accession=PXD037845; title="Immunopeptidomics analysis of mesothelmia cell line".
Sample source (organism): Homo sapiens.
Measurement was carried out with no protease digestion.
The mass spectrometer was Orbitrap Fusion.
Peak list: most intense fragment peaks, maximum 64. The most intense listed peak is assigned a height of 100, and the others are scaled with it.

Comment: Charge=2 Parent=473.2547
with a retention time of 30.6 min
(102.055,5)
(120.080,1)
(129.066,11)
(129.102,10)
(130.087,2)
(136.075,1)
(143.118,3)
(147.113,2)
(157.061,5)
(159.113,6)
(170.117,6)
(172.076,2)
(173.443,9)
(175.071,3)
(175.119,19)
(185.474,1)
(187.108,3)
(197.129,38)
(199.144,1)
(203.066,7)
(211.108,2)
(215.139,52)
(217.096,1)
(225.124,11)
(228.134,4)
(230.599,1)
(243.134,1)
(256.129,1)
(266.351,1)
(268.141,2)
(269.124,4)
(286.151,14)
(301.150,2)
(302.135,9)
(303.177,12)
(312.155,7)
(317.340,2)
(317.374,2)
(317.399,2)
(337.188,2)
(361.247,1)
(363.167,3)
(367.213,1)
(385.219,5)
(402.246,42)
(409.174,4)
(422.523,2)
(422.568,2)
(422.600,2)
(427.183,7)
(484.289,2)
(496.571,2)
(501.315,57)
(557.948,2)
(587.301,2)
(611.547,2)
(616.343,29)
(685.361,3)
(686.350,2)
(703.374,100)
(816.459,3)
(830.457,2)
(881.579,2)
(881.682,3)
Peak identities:
- 175.119: y1
- 303.177: y2
- 402.246: y3
- 501.315: y4
- 616.343: y5
- 703.374: y6
- 816.459: y7
- 243.134: b2
- 286.151: y2-NH3
- 385.219: y3-NH3
- 484.289: y4-NH3
- 685.361: y6-H2O
- 686.350: y6-NH3
- 225.124: b2-H2O
- 312.155: b3-H2O
- 427.183: b4-H2O
- 102.055: a1
- 215.139: a2
- 175.071: internal SD-CO
- 199.144: internal VV
- 203.066: internal SD
- 228.134: internal VQ
- 302.135: internal SDV
Shortlist:
  EISDVVQR | 99%
Elemental formula: C39H68N12O15
Intensity explained: 72%
Bond coverage: 7 of 7
From protein: Tyrosine-protein kinase ABL2 (ABL2, P42684)
Organism: Homo sapiens